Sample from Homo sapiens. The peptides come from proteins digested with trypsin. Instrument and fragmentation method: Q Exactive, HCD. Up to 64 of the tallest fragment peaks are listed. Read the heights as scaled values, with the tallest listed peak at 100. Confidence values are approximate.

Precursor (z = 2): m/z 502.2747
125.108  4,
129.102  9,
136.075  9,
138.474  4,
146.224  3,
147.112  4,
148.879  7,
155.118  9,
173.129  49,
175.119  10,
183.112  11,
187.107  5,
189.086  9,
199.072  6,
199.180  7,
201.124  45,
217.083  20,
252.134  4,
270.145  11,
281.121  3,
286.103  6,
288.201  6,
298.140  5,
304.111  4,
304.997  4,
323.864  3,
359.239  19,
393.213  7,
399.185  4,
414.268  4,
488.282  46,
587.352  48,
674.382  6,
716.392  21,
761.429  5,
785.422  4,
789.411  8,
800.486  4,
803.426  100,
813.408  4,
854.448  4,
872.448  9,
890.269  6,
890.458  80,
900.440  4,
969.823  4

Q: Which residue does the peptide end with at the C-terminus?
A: Arginine (R)

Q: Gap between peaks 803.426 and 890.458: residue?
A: The residue mass of serine (S) is 87.032, which matches the gap of 87.032.

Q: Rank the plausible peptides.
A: LSSEVEALR
Match confidence: very high
Other contenders: nothing close

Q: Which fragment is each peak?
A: 173.129 = a2, 175.119 = y1, 183.112 = b2-H2O, 189.086 = SE-CO internal, 199.072 = SE-H2O internal, 201.124 = b2, 217.083 = SE internal, 270.145 = b3-H2O, 286.103 = SSE-H2O internal, 288.201 = y2, 304.111 = SSE internal, 359.239 = y3, 393.213 = y7-H2O 2+, 399.185 = b4-H2O, 488.282 = y4, 587.352 = y5, 716.392 = y6, 785.422 = y7-H2O, 803.426 = y7, 872.448 = y8-H2O, 890.458 = y8

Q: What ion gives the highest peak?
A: m/z 803.426, ion y7, the last 7 residues (SEVEALR), charge 1+.

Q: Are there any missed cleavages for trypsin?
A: It has none.

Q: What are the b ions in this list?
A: b2.